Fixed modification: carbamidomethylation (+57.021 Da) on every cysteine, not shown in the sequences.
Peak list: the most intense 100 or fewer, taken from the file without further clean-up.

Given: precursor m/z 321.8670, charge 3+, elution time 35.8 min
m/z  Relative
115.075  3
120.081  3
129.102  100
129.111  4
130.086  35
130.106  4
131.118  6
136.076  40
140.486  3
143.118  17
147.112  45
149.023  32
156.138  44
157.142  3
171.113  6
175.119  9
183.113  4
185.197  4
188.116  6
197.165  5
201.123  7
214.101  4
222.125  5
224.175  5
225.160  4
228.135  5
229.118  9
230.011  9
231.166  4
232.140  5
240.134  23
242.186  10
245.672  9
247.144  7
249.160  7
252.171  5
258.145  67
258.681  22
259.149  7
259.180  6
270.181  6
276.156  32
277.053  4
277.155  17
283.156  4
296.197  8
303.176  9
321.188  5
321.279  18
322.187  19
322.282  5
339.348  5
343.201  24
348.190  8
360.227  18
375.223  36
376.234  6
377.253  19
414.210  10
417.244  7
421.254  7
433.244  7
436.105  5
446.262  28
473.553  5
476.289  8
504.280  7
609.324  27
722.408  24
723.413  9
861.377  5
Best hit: IKLYAVEK
Est. probability: 99%
Explained intensity: 57% | Backbone bonds with an ion: 6 of 7 | Precursor neutral mass: 962.579 Da | Stretches of unproven order: I1-K2
Identified fragments: y1 147.112 | y2 276.156 | y3 375.223 | y3^2 188.116 | y4 446.262 | y5 609.324 | y6 722.408 | b2 242.186 | y1-H2O 129.102 | y1-NH3 130.086 | y2-H2O 258.145 | y7-NH3^2 417.244 | b2-H2O 224.175 | b2-NH3 225.160 | int(AV-CO) 143.118 | int(AV) 171.113 | int(VE-CO) 201.123 | int(VE) 229.118 | int(LY-CO) 249.160 | int(LY) 277.155 | int(LYA) 348.190 | int(KLYA) 476.289 | imm(Y) 136.076 | y1-H2O 13C 130.106 | y2-H2O 13C 259.149 | y6 13C 723.413

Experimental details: Sampled organism(s): Homo sapiens. The protease used was trypsin. Precursors were fragmented using HCD.